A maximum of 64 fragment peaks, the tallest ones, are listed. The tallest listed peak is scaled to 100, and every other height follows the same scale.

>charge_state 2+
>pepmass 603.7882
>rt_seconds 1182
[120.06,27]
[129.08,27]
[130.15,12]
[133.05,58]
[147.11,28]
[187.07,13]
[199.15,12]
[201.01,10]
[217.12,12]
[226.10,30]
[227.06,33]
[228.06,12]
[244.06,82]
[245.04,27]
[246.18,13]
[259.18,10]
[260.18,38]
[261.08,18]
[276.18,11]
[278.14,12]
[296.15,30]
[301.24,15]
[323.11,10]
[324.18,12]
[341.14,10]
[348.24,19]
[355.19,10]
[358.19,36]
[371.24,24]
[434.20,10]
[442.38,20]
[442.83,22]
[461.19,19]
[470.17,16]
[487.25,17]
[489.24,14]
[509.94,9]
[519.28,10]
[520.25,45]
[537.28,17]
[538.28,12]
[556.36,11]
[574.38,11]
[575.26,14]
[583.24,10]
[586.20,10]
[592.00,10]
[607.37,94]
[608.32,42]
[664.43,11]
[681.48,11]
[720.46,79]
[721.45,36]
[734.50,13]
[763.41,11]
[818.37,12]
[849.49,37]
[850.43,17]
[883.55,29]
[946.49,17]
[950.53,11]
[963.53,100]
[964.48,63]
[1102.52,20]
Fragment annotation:
y(1): 147.11
y(2): 260.18
y(4): 520.25
y(5): 607.37
y(6): 720.46
y(7): 849.49
y(8): 963.53
b(2): 244.06
b(3): 358.19
b(4): 487.25
b(7): 818.37
y(1)-H2O: 129.08
y(3)-H2O: 371.24
y(8)-NH3: 946.49
b(2)-H2O: 226.10
b(2)-NH3: 227.06
b(3)-NH3: 341.14
b(4)-NH3: 470.17
b(5)-NH3: 583.24
y(5) isotope: 608.32
y(6) isotope: 721.45
y(7) isotope: 850.43
y(8) isotope: 964.48
Best match: DQNELSMEIK [99%]
Explained intensity: 58%
From protein: SMC domain protein (Nmar_1213, A9A5V4)
Protein positions: 218-227
Organism: Nitrosopumilus maritimus
Observed mass: 1205.562 Da

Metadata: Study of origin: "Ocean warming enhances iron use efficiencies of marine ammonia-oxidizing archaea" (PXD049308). Organism(s): Nitrosopumilus maritimus SCM1. Sample details: strain: SCM1; material: whole cells; medium: trace metal clean medium with 1 mM ammonia. The proteins had been digested by trypsin. MS instrument: Orbitrap Fusion. MS2 resolution: low (0.5 m/z tolerance).